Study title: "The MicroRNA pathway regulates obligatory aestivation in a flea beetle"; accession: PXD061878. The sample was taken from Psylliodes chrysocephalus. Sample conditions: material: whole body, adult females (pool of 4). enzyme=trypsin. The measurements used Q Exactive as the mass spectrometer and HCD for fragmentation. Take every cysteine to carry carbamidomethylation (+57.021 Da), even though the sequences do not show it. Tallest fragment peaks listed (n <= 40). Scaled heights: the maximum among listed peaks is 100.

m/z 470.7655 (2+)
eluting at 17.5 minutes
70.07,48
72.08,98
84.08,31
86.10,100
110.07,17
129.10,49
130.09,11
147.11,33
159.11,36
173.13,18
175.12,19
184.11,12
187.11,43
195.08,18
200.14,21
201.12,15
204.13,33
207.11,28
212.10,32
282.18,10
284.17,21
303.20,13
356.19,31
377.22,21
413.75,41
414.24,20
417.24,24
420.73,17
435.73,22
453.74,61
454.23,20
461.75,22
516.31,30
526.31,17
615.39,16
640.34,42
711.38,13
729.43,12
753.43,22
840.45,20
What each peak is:
70.07	imm(P)
72.08	imm(V)
84.08	imm(K-NH3)
129.10	y(1)-H2O
130.09	y(1)-NH3
147.11	y(1)
184.11	a(2)
187.11	y(2)-NH3
195.08	b(2)-NH3
204.13	y(2)
212.10	b(2)
303.20	y(3)
413.75	y(8)++
417.24	y(4)
516.31	y(5)
615.39	y(6)
729.43	y(7)
Putative IDs:
#1 NPNVVNVGK - 99%
Calculated monoisotopic mass: 939.5138 Da | Error: +2.8 ppm | Explained intensity: 47% | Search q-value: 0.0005 | Protein: non-specific serine/threonine protein kinase (PSYICH_LOCUS4557, A0A9P0CR31) | Neutral mass: 939.516 Da | Residues whose order the peaks leave open: none